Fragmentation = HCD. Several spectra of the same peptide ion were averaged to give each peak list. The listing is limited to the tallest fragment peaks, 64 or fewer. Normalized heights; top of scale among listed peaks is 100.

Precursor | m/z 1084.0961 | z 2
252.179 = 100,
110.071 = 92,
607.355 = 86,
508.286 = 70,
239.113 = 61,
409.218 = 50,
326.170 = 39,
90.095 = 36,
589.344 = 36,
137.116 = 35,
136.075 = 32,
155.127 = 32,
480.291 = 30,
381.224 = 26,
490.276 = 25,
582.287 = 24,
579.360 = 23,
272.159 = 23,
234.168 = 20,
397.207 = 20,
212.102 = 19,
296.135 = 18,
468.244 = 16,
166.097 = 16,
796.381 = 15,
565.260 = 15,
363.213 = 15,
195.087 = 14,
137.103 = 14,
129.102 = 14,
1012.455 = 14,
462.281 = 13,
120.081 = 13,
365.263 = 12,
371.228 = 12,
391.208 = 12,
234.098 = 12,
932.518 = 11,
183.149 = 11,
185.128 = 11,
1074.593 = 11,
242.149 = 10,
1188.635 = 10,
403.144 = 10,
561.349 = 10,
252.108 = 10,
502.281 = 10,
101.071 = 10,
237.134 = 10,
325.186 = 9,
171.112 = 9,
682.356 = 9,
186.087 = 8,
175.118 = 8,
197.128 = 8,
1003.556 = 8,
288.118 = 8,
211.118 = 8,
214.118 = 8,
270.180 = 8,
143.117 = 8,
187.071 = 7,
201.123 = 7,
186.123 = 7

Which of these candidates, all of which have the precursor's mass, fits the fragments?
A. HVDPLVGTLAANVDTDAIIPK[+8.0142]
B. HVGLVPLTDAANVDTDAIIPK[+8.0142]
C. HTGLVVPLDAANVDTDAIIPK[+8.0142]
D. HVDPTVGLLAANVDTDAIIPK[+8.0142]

HTGLVVPLDAANVDTDAIIPK[+8.0142] (C). Match counts for b and y ions: 9 for A, 9 for B, 13 for C and 9 for D.

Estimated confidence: 0.99
Marked peaks: {"155.127": "y1", "252.179": "y2", "365.263": "y3", "239.113": "b2", "296.135": "b3", "409.218": "b4", "508.286": "b5", "607.355": "b6", "932.518": "b9", "1003.556": "b10", "502.281": "b10²⁺", "1074.593": "b11", "1188.635": "b12", "137.116": "y1-H2O", "234.168": "y2-H2O", "391.208": "b4-H2O", "490.276": "b5-H2O", "589.344": "b6-H2O", "211.118": "a2", "381.224": "a4", "480.291": "a5", "579.360": "a6", "143.117": "internal GL-CO", "171.112": "internal GL", "185.128": "internal AI", "186.087": "internal AN", "186.123": "internal NV-CO", "187.071": "internal DA", "197.128": "internal VP", "214.118": "internal NV", "270.180": "internal GLV", "272.159": "internal TGL", "288.118": "internal TDA", "326.170": "internal PLD", "371.228": "internal TGLV", "397.207": "internal PLDA", "403.144": "internal DTDA", "468.244": "internal PLDAA", "582.287": "internal PLDAAN", "110.071": "imm H"}